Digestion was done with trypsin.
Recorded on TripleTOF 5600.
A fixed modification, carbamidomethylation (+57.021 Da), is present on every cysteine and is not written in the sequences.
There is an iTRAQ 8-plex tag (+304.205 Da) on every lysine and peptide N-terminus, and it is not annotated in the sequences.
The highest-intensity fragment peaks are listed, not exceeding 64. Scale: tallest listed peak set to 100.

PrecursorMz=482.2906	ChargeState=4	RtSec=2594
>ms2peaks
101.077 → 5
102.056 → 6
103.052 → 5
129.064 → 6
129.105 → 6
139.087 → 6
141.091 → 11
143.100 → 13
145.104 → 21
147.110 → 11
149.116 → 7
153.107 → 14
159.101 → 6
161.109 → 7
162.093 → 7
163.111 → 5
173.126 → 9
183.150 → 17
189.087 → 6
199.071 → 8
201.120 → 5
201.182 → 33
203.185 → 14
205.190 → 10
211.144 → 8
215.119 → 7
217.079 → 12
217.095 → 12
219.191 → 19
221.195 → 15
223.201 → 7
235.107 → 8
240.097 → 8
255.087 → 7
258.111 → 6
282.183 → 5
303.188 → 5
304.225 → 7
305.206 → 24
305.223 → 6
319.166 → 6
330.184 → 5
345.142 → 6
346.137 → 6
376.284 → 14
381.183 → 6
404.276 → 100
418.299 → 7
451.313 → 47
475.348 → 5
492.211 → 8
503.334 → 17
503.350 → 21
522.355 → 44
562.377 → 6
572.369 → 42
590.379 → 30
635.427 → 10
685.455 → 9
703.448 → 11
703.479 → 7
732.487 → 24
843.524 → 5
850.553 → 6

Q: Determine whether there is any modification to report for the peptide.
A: Nope.

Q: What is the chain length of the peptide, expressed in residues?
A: 12 residues in total.

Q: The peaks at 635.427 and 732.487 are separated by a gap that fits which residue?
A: Measured gap 97.060 versus residue mass 97.053: a match to proline (P).

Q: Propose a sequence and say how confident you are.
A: VVSLFSEQPLAK, very high, 99%

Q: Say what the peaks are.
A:
- b1, 404.276
- y1, 451.313
- y2, 522.355
- b3-18, 572.369
- b3, 590.379
- y4, 732.487
- b2, 503.350
- int. PL-28, 183.150
- a1, 376.284
- int. SE, 217.079
- int. FS-18, 217.095
- y3, 635.427
- b4-18, 685.455
- int. FS, 235.107
- int. SE-18, 199.071
- int. PL, 211.144
- b4, 703.479
- int. SE-28, 189.087
- a3, 562.377
- imm E, 102.056
- int. SEQ, 345.142
- a2, 475.348
- y5-17, 843.524